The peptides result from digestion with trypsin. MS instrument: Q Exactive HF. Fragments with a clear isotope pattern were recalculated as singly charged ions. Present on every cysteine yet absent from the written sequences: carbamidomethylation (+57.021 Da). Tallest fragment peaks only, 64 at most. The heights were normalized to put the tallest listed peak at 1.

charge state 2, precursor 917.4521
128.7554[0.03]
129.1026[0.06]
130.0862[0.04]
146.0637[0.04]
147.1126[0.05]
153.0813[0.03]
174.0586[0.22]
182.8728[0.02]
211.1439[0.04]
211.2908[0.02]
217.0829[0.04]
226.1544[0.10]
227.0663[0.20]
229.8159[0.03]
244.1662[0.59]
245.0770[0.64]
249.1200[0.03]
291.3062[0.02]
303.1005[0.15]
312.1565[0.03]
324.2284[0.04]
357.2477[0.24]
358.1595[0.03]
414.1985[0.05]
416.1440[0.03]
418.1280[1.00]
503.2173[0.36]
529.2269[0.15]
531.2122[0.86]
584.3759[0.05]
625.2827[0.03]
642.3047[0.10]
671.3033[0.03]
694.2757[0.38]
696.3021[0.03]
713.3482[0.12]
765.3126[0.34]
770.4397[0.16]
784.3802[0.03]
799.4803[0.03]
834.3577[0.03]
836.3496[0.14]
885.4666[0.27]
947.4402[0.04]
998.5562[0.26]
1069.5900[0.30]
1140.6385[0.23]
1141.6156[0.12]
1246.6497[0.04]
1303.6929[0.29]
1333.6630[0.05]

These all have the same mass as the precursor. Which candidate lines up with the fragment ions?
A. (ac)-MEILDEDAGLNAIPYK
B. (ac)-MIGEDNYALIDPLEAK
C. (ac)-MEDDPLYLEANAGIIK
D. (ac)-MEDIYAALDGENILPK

Answer: D
Looking at matched b and y ions, we get 3 for A, 3 for B, 4 for C and 16 for D.

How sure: very high, 99%
Peak labels: 129.1026 [y_1-H2O] | 130.0862 [y_1-NH3] | 146.0637 [a_1] | 147.1126 [y_1] | 174.0586 [b_1] | 211.1439 [int LP] | 217.0829 [int ED-CO] | 226.1544 [y_2-H2O] | 227.0663 [int ED-H2O] | 244.1662 [y_2] | 245.0770 [int ED] | 303.1005 [b_2] | 324.2284 [int ILP] | 357.2477 [y_3] | 358.1595 [int EDI] | 414.1985 [int GENI] | 416.1440 [int DGEN] | 418.1280 [b_3] | 503.2173 [a_4] | 531.2122 [b_4] | 584.3759 [y_5] | 694.2757 [b_5] | 765.3126 [b_6] | 770.4397 [y_7] | 836.3496 [b_7] | 885.4666 [y_8] | 998.5562 [y_9] | 1069.5900 [y_10] | 1303.6929 [y_12]